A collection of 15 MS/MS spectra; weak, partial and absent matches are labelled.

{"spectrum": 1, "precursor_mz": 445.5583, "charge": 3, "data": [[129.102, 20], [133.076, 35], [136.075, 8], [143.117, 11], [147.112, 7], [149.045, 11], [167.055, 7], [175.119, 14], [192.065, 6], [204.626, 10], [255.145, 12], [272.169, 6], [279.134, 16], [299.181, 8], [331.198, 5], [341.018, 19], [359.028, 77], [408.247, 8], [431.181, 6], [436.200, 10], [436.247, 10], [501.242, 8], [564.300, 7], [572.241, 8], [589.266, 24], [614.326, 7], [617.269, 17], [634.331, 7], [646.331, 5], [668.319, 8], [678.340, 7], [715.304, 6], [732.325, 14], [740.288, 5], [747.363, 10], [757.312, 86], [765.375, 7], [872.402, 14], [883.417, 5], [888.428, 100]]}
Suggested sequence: R[+28.0313]GGHQNSYKPY
ID confidence: low
Alternatives: nothing close
What each peak is: y2 at 279.134; b3 at 299.181; b4 at 436.247; b5 at 564.300; b6 at 678.340; b7 at 765.375; b7-H2O at 747.363; a4 at 408.247; Y immonium at 136.075

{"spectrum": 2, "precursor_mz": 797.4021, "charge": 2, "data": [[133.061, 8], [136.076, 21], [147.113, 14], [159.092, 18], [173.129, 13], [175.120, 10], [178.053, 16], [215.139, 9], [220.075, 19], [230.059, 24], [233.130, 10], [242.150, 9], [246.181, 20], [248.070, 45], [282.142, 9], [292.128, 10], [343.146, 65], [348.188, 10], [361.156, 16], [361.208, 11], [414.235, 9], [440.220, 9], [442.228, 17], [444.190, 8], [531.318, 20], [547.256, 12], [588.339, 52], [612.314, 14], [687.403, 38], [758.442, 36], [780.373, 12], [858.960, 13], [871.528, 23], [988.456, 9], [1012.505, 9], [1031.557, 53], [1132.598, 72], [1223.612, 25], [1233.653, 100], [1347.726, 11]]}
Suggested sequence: C[+57.0215]SITTC[+57.0215]LAVGGLDVK
ID confidence: high
Alternatives: nothing close
Modified residues: carbamidomethylation on C1 and carbamidomethylation on C6
Protein: Probable ATP-dependent RNA helicase DDX27 (Ddx27, Q921N6)
Species: Mus musculus
What each peak is: y1 at 147.113; y2 at 246.181; y3 at 361.208; y5 at 531.318; y6 at 588.339; y7 at 687.403; y8 at 758.442; y9 at 871.528; y10 at 1031.557; y11 at 1132.598; y12 at 1233.653; b2 at 248.070; b3 at 361.156; b2-H2O at 230.059; b3-H2O at 343.146; b4-H2O at 444.190; b9-H2O at 988.456; a2 at 220.075; IT internal at 215.139

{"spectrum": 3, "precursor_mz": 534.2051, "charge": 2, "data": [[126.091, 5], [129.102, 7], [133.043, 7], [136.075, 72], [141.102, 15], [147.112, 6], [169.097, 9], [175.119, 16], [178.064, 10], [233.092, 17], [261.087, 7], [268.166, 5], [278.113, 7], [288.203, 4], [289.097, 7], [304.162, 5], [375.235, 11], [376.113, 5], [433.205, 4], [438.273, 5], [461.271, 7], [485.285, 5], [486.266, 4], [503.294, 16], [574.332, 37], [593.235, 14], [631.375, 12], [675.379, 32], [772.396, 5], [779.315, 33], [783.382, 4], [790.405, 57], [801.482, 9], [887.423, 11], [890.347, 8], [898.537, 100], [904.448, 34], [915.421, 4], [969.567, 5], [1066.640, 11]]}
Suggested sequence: C[+57.0215]QWC[+57.0215]EER
ID confidence: fairly high
Alternatives: nothing close
Modified residues: carbamidomethylation on C1 and carbamidomethylation on C4
Protein: tRNA (guanine(27)-N(2))-dimethyltransferase (Trmt1l, A2RSY6)
Species: Mus musculus
What each peak is: y1 at 175.119; y2 at 304.162; y3 at 433.205; y4 at 593.235; y5 at 779.315; b2 at 289.097; y6-NH3 at 890.347; a1 at 133.043

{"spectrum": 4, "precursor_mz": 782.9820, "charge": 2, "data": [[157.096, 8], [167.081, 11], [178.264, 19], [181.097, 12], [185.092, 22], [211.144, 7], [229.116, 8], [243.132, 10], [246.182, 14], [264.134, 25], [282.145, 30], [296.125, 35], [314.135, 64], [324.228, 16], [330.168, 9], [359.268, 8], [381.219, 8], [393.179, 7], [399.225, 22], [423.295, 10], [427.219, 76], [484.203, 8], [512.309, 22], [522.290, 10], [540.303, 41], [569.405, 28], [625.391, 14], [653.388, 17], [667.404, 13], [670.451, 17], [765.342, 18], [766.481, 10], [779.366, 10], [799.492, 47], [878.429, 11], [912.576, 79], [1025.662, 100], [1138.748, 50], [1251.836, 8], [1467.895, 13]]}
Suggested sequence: PSELLLLETPLIVK
ID confidence: high
Alternatives: nothing close
Modified residues: none
Protein: Protein ELYS (Ahctf1, Q8CJF7)
Species: Mus musculus
What each peak is: y2 at 246.182; y3 at 359.268; y5 at 569.405; y6 at 670.451; y7 at 799.492; y8 at 912.576; y9 at 1025.662; y10 at 1138.748; y11 at 1251.836; y13 at 1467.895; b2 at 185.092; b3 at 314.135; b4 at 427.219; b5 at 540.303; b6 at 653.388; b7 at 766.481; b2-H2O at 167.081; b3-H2O at 296.125; b5-H2O at 522.290; a2 at 157.096; a4 at 399.225; a5 at 512.309; a6 at 625.391; PL internal at 211.144; EL internal at 243.132; PLI internal at 324.228; SEL internal at 330.168; PLIV internal at 423.295

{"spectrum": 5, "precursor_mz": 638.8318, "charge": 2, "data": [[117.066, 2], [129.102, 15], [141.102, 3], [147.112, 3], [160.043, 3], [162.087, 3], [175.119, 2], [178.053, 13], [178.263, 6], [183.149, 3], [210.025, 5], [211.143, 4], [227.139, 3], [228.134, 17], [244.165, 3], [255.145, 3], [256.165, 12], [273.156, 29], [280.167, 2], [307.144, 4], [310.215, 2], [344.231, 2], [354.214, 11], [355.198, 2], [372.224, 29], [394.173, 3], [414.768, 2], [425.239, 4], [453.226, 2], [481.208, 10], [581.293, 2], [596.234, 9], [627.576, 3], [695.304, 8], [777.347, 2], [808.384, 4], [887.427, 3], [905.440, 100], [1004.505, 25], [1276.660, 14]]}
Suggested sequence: [+57.0215]-SKVPLVDSSC[+57.0215]K
ID confidence: medium
Alternatives: nothing close
What each peak is: y1 at 147.112; y2 at 307.144; y3 at 394.173; y4 at 481.208; y5 at 596.234; y6 at 695.304; y7 at 808.384; y8 at 905.440; y8²⁺ at 453.226; y9 at 1004.505; b2 at 273.156; b3 at 372.224; y1-H2O at 129.102; y8-H2O at 887.427; b2-H2O at 255.145; b3-H2O at 354.214; b3-NH3 at 355.198; a1 at 117.066; a3 at 344.231; prec at 1276.660; PL-CO internal at 183.149; PL internal at 211.143; VPL internal at 310.215; PLVD internal at 425.239

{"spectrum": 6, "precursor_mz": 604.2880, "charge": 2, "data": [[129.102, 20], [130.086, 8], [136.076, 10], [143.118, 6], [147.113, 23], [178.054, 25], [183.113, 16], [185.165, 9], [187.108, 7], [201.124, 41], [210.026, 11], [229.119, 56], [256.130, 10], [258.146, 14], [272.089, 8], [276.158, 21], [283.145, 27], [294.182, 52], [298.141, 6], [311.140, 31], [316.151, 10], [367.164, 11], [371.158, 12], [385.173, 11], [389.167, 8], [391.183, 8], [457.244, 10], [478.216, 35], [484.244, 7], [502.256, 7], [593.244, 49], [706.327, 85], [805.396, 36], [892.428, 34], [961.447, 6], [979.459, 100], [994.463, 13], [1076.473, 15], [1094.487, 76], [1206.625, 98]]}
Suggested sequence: IDSSVIDSDEK
ID confidence: high
Alternatives: nothing close
Modified residues: none
Protein: Metal-response element-binding transcription factor 2 (Mtf2, Q02395)
Species: Mus musculus
What each peak is: y1 at 147.113; y2 at 276.158; y3 at 391.183; y4 at 478.216; y5 at 593.244; y6 at 706.327; y7 at 805.396; y8 at 892.428; y9 at 979.459; y10 at 1094.487; b2 at 229.119; b3 at 316.151; b5 at 502.256; y1-H2O at 129.102; y1-NH3 at 130.086; y2-H2O at 258.146; y9-H2O at 961.447; y10-H2O at 1076.473; b3-H2O at 298.141; b4-H2O at 385.173; b5-H2O at 484.244; a2 at 201.124; SV internal at 187.108; DSSV internal at 389.167

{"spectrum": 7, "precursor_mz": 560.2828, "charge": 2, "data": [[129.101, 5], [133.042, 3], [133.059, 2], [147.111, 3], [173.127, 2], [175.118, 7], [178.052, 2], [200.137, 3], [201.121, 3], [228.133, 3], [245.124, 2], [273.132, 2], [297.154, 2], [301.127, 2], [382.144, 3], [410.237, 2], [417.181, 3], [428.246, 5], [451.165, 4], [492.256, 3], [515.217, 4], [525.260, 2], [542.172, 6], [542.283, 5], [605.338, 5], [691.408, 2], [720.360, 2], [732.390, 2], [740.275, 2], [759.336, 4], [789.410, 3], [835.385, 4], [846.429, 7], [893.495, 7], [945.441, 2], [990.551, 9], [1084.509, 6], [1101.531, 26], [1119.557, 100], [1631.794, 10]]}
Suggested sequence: QRDDIMVSR
ID confidence: fairly high
Alternatives: nothing close
Modified residues: none
Protein: U3 small nucleolar RNA-associated protein 15 homolog (Utp15, Q8C7V3)
Species: Mus musculus
What each peak is: y1 at 175.118; y4 at 492.256; y5 at 605.338; y6 at 720.360; y7 at 835.385; b4 at 515.217; b6 at 759.336; b8 at 945.441; y2-NH3 at 245.124

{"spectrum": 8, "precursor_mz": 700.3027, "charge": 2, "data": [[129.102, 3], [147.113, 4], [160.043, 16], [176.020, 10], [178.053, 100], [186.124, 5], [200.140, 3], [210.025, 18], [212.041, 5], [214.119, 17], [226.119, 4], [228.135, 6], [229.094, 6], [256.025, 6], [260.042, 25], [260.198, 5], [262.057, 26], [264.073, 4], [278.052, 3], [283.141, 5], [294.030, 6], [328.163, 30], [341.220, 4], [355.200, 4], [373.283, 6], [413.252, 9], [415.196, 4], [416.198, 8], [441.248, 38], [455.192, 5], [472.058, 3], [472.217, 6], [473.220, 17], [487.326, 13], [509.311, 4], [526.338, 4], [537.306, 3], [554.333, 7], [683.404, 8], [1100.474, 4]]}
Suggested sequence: NNASTDYDLSD[+57.0215]K
ID confidence: very low
Alternatives: NNASTD[+57.0215]YDLSDK [very low]; NNASTDYD[+57.0215]LSDK [very low]
The doubt is over which residue is modified.
What each peak is for the leading candidate: y1 at 147.113; y9 at 1100.474; b2 at 229.094; y1-H2O at 129.102

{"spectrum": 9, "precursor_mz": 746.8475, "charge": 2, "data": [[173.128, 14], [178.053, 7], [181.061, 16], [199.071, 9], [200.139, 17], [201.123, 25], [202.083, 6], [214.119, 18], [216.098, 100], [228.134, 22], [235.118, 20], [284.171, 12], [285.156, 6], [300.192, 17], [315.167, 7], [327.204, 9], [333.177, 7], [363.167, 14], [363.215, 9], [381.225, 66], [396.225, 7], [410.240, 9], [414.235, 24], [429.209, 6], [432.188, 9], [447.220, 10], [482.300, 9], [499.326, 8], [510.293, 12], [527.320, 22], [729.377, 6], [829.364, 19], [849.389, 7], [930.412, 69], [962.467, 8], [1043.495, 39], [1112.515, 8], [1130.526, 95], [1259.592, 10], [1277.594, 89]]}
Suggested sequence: SQFSLTN[-17.0265]GMYPHK
ID confidence: medium
Alternatives: nothing close
What each peak is: y2 at 284.171; y3 at 381.225; y7 at 829.364; y8 at 930.412; y9 at 1043.495; y10 at 1130.526; y11 at 1277.594; b2 at 216.098; b3 at 363.167; y3-H2O at 363.215; y10-H2O at 1112.515; y11-H2O at 1259.592; b2-NH3 at 199.071; b4-H2O at 432.188; SL-CO internal at 173.128; SL internal at 201.123; PH internal at 235.118

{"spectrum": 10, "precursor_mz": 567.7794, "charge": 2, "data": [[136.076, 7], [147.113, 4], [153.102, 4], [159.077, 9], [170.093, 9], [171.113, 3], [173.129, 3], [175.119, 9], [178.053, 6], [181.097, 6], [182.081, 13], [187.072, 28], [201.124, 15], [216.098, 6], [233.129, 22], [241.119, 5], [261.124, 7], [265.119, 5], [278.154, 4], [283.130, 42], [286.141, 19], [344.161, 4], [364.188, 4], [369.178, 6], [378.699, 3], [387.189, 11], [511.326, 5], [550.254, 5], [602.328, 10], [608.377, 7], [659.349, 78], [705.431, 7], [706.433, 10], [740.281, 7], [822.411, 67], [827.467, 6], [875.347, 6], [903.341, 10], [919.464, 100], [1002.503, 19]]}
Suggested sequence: GGTPYGGQIER
ID confidence: high
Alternatives: nothing close
Modified residues: none
Protein: Nucleolar RNA helicase 2 (Ddx21, Q9JIK5)
Species: Mus musculus
What each peak is: y1 at 175.119; y5 at 602.328; y6 at 659.349; y7 at 822.411; y8 at 919.464; b3 at 216.098; y9-H2O at 1002.503; GT internal at 159.077; PY-CO internal at 233.129; PY internal at 261.124; Y immonium at 136.076

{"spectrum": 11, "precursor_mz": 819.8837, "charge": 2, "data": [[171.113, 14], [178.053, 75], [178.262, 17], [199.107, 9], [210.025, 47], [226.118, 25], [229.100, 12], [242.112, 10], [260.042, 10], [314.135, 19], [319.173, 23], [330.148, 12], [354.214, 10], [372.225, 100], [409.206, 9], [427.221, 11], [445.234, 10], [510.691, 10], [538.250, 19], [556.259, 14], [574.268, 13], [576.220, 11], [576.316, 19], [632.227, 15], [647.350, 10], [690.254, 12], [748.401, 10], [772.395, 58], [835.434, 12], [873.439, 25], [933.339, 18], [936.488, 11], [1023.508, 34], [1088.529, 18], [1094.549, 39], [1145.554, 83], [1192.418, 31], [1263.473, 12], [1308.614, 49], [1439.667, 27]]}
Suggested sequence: DSGDAVASTSTAGFPQK
ID confidence: high
Alternatives: nothing close
Modified residues: none
Protein: Melanoma-associated antigen B4 (Mageb4, A2A9R3)
Species: Mus musculus
What each peak is: y3 at 372.225; y5 at 576.316; y6 at 647.350; y7 at 748.401; y8 at 835.434; y9 at 936.488; y10 at 1023.508; y11 at 1094.549; y3-H2O at 354.214

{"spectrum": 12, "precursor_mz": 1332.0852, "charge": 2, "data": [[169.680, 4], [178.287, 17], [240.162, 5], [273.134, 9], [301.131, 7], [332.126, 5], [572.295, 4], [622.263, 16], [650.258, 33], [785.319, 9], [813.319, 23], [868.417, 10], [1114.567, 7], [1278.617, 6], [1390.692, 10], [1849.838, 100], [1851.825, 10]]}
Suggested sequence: DFSYHYPSC[+57.0215]DLYFVGASSEVYR via the M+1 peak
ID confidence: low
Alternatives: nothing close
What each peak is: y8 at 868.417; y10 at 1114.567; y12 at 1390.692; y16 at 1849.838; b5 at 650.258; b6 at 813.319; b3-H2O at 332.126; a5 at 622.263; YH-CO internal at 273.134; YH internal at 301.131

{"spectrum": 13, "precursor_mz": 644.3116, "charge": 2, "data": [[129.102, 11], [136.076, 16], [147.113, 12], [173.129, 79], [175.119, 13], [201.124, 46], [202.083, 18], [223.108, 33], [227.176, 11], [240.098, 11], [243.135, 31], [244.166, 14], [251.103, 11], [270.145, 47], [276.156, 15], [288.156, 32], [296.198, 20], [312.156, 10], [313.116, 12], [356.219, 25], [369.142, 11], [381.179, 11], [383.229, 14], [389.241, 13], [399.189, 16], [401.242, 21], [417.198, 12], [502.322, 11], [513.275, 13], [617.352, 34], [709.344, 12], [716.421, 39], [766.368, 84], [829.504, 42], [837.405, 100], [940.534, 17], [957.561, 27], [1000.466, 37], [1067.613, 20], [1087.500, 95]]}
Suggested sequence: SLSYAGC[+57.0215]NFLR
ID confidence: high
Alternatives: nothing close
Modified residues: carbamidomethylation on C7
Protein: RNA 3'-terminal phosphate cyclase-like protein (Rcl1, Q9JJT0)
Species: Mus musculus
What each peak is: y1 at 175.119; y5 at 709.344; y6 at 766.368; y7 at 837.405; y8 at 1000.466; y9 at 1087.500; b2 at 201.124; b3 at 288.156; b3-H2O at 270.145; a2 at 173.129; SY-CO internal at 223.108; SY internal at 251.103; Y immonium at 136.076

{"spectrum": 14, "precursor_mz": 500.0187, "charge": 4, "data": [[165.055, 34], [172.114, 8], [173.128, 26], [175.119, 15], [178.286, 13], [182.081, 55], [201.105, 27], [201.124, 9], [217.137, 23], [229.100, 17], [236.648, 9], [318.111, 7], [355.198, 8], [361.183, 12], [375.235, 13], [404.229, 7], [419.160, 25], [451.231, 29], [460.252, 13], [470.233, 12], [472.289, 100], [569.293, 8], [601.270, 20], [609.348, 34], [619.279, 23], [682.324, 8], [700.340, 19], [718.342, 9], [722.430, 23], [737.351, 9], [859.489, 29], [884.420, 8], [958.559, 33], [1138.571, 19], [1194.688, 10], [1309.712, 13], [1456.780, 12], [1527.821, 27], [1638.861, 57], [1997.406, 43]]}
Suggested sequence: PMIQAFDHVVHLHPLSR
ID confidence: high
Alternatives: nothing close
Modified residues: none
Protein: Nucleolar protein 6 (Nol6, Q8R5K4)
Species: Mus musculus
What each peak is: y1 at 175.119; y3 at 375.235; y4 at 472.289; y4²⁺ at 236.648; y5 at 609.348; y6 at 722.430; y7 at 859.489; y8 at 958.559; y10 at 1194.688; y11 at 1309.712; y12 at 1456.780; y13 at 1527.821; b2 at 229.100; b10 at 1138.571; y14-NH3 at 1638.861; a2 at 201.105; LS-CO internal at 173.128; LS internal at 201.124; DHVV internal at 451.231; IQAF internal at 460.252

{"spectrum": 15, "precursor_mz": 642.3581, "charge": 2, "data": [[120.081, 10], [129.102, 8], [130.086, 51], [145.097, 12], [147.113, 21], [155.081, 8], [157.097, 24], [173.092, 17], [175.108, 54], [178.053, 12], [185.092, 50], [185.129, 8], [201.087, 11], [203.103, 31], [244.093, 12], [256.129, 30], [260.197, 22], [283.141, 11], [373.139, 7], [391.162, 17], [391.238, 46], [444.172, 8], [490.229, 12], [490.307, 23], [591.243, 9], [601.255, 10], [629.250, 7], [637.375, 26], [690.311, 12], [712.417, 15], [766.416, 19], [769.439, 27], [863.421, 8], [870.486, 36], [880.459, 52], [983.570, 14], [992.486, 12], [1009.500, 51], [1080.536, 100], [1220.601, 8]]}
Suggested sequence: ATQLTGPVMPIR
ID confidence: fairly high
Alternatives: nothing close
Modified residues: none
Protein: Large ribosomal subunit protein eL13 (Rpl13, P47963)
Species: Mus musculus
What each peak is: y6 at 712.417; y7 at 769.439; y8 at 870.486; y9 at 983.570; b2 at 173.092; b2-H2O at 155.081; b3-H2O at 283.141; a2 at 145.097

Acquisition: organism=Mus musculus. The sample was digested using trypsin. For these measurements the instrument was Orbitrap Fusion Lumos. Where isotope peaks gave a fragment's charge, it was converted to its singly charged m/z.